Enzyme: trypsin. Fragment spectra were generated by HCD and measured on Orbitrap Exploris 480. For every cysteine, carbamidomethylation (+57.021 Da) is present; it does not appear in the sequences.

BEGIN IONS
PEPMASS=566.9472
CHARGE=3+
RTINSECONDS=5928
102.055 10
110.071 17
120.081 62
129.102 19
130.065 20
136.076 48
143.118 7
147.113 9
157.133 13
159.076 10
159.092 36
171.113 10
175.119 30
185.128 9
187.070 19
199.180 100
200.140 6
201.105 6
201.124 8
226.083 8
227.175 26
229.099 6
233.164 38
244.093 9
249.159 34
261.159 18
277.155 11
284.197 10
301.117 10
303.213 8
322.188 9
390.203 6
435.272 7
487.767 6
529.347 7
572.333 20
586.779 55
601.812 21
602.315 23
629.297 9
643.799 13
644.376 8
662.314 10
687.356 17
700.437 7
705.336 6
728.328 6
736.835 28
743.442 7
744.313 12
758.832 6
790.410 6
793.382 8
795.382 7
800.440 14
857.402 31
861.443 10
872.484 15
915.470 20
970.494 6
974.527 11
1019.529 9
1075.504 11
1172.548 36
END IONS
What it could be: {"LLGENPCDIDHLFR": "99%"}
Elemental formula: C74H115N21O23S
Calculated mass: 1697.8195 Da
Mass error: +0.1 ppm
Bonds covered: 13 of 13
Measured neutral mass: 1697.820 Da
Marked peaks: 102.055 -> immonium E, 110.071 -> immonium H, 120.081 -> immonium F, 143.118 -> int. LG-CO, 159.076 -> int. GE-CO, 171.113 -> int. LG, 175.119 -> y_1+, 187.070 -> int. GE, 199.180 -> a_2+, 226.083 -> int. EN-H2O, 227.175 -> b_2+, 244.093 -> int. EN, 284.197 -> b_3+, 322.188 -> y_2+, 435.272 -> y_3+, 572.333 -> y_4+, 586.779 -> y_9++, 643.799 -> y_10++, 687.356 -> y_5+, 728.328 -> y_12-NH3++, 736.835 -> y_12++, 793.382 -> y_13++, 800.440 -> y_6+, 915.470 -> y_7+, 1075.504 -> y_8+, 1172.548 -> y_9+
Probably mixed in: FLENLGSWNPMLAKDDEKR/4 at m/z 566.53, with 261.159 -> b_2+, 303.213 -> y_2+, 390.203 -> b_3+, 662.314 -> y_5+, 790.410 -> y_6+, 861.443 -> y_7+, 974.527 -> y_8+